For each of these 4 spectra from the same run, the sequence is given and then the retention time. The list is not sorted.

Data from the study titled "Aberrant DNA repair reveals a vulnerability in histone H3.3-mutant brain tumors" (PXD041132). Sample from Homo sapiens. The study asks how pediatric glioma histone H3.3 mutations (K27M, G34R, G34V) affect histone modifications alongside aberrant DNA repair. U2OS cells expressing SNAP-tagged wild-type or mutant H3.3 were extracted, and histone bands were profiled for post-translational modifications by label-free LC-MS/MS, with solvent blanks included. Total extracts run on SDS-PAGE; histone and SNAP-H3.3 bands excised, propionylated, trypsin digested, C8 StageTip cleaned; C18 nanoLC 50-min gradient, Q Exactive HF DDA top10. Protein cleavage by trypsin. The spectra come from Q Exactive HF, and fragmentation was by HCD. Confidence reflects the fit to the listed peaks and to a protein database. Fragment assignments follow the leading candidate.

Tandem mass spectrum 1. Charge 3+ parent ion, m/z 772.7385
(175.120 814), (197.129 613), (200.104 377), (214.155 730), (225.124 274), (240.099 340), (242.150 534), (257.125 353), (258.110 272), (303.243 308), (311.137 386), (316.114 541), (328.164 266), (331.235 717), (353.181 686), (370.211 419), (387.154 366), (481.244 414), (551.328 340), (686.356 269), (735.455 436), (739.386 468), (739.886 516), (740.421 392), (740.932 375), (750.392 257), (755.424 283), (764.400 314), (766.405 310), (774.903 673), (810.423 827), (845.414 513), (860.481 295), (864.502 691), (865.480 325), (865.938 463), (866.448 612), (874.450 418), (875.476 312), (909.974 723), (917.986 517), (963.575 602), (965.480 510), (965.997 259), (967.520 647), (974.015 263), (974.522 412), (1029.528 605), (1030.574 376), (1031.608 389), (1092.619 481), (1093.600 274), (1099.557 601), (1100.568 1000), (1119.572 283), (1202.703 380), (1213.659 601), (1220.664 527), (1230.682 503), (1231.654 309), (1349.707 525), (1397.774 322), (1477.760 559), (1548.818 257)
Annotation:
mz,ion
810.423,y14++
175.120,y1+
214.155,a2+
909.974,y16++
864.502,y6+
353.181,b3-NH3+
774.903,y13++
866.448,y15-NH3++ M+1
1029.528,y18-NH3++
963.575,y7+
1477.760,y12+
242.150,b2+
1220.664,y9+
1349.707,y10+
739.886,y12++ M+1
965.480,y17-NH3++
1092.619,y8+
739.386,y12++
865.938,y15-NH3++
735.455,y5+
370.211,b3+
874.450,y15++
481.244,b4-NH3+
974.522,y17++ M+1
200.104,internal QA
387.154,internal EQE
257.125,internal QQ
240.099,internal EQ-H2O
551.328,y4+
766.405,y13-NH3++
225.124,b2-NH3+
258.110,internal EQ
328.164,internal QQA
974.015,y17++
1548.818,y13+
750.392,b7-H2O+
Ranking:
  QLQQAQAAGAEQEVEK[Propionyl]FTKR, 0.85
tR = 52.9 min

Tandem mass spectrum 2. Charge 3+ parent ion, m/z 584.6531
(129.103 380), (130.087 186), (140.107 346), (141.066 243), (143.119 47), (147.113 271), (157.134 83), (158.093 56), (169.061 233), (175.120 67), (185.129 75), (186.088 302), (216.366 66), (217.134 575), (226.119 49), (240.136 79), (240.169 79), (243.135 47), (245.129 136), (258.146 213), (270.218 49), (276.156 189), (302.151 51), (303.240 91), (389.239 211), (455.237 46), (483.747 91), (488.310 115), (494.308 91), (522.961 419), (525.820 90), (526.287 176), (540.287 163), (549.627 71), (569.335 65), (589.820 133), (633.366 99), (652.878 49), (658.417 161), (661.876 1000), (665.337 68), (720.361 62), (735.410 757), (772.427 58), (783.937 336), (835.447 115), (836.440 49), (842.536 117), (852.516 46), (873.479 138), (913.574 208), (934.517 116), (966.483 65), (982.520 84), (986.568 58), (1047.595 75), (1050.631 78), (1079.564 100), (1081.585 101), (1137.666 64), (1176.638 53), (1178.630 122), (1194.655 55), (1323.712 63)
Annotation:
mz,ion
661.876,y13++
735.410,y14++
217.134,internal PF-CO
522.961,y15+++
129.103,y1-H2O+
783.937,y15++
186.088,b2+
147.113,y1+
169.061,b2-NH3+
258.146,y2-H2O+
389.239,y3+
913.574,y8+
276.156,y2+
130.087,y1-NH3+
658.417,y6+
245.129,internal PF
842.536,y7+
488.310,y4+
633.366,y12++
525.820,y9++
1050.631,y9+
569.335,y10++
1137.666,y10+
158.093,a2+
302.151,internal PFG
243.135,internal LE
Ranking:
  ANPFGGASHAK[Propionyl]GIVLEK, 0.90
tR = 52.7 min

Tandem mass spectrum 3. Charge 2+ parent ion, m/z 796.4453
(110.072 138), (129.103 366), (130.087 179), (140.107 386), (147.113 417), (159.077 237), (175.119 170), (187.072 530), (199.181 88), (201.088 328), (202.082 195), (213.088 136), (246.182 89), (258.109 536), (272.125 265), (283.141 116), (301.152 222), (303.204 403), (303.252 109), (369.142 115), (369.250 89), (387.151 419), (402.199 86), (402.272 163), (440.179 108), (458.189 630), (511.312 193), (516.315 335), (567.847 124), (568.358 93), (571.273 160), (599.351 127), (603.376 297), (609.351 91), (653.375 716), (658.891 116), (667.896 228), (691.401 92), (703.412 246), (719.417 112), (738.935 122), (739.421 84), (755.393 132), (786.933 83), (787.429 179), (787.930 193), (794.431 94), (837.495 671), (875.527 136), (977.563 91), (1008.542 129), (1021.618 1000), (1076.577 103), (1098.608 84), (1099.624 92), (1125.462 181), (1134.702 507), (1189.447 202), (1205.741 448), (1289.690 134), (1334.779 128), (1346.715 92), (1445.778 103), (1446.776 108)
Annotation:
mz,ion
1021.618,y8+
653.375,y6+
837.495,y7+
458.189,b5+
258.109,b3+
187.072,b2+
1134.702,y9+
1205.741,y10+
387.151,b4+
147.113,y1+
303.204,y3+
129.103,y1-H2O+
516.315,y5+
201.088,internal AE
603.376,y10++
272.125,internal AAE
703.412,y12++
159.077,a2+
667.896,y11++
511.312,y8++
787.930,p-NH3++
130.087,y1-NH3+
402.272,y4+
571.273,b6+
110.072,H immonium
1289.690,b11+
755.393,b7+
1334.779,y11+
738.935,y13++
658.891,y11-H2O++
369.142,b4-H2O+
440.179,b5-H2O+
1446.776,b13+ M+1
1076.577,b9+
1445.778,b13+
1346.715,b12+
246.182,y2+
369.250,internal K[Propionyl]K[Propionyl]
Ranking:
  DAAEAIK[Propionyl]K[Propionyl]HNVGVK, 0.90
tR = 45.8 min

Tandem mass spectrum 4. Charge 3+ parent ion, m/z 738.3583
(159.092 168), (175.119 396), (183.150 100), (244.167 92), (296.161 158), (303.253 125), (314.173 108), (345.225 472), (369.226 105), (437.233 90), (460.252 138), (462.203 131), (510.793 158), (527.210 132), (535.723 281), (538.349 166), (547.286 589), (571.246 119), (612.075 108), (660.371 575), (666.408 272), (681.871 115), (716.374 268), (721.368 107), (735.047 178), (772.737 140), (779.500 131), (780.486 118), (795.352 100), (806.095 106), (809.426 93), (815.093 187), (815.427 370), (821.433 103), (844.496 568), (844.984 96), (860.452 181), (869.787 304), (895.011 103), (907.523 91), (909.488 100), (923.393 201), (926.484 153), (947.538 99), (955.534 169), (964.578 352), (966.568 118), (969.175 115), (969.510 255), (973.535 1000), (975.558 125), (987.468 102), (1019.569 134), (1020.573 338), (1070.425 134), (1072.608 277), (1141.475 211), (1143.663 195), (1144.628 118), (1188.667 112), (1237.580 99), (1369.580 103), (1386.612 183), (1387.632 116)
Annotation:
mz,ion
973.535,y8+
547.286,y5+
660.371,y6+
844.496,y7+
345.225,y3+
175.119,y1+
535.723,b8++
1072.608,y9+
1141.475,b9+
923.393,b7+
955.534,y8-H2O+
159.092,W immonium
296.161,internal EK[Propionyl]-H2O
460.252,y4+
1070.425,b8+
527.210,b8-NH3++
462.203,b7++
571.246,b9++
314.173,internal EK[Propionyl]
1369.580,b11+
795.352,b6+
437.233,b3+
Ranking:
  WLHNEDQM[Oxidation]AVEK[Propionyl]LSDGIR, 0.90
tR = 56.3 min